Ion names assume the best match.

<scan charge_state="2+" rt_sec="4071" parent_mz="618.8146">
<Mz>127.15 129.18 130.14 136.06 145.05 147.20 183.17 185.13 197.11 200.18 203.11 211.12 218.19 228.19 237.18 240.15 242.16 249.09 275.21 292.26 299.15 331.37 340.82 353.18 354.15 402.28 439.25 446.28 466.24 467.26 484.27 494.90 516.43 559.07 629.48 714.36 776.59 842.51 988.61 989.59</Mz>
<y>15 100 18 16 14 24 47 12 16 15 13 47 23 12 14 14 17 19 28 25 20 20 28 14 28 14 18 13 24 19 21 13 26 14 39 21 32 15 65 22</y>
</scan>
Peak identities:
| m/z | ion |
|---|---|
| 127.15 | b2-H2O |
| 129.18 | y1-H2O |
| 145.05 | b2 |
| 147.20 | y1 |
| 200.18 | y2-H2O |
| 218.19 | y2 |
| 242.16 | b3-H2O |
| 331.37 | y3 |
| 402.28 | y4 |
| 516.43 | y5 |
| 629.48 | y6 |
| 776.59 | y7 |
Peptide: GSDSNFLNALAK, probability 99%
Molecular formula: C53H85N15O19
Calculated mass: 1235.6146 Da
Precursor error: +0.0 ppm
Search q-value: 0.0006
From protein: Peptidase A1 domain-containing protein (FOXG_13837, A0A0J9VX79)
Taxon: Fusarium oxysporum
Measured neutral mass: 1235.615 Da
Stretches of unproven order: G1-S2, D3-N5

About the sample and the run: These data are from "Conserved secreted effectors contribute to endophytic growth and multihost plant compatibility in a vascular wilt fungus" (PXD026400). Sample source (organism): Fusarium oxysporum f. sp. lycopersici 4287. Experimental condition: strain: 4287; extract: secreted proteins, 3 kDa cutoff concentrate, in-gel trypsin digest. Proteins were cut into peptides with trypsin. Tandem mass spectra were obtained on LTQ Orbitrap Elite. Fragment masses are of low resolution, good to about 0.5 m/z.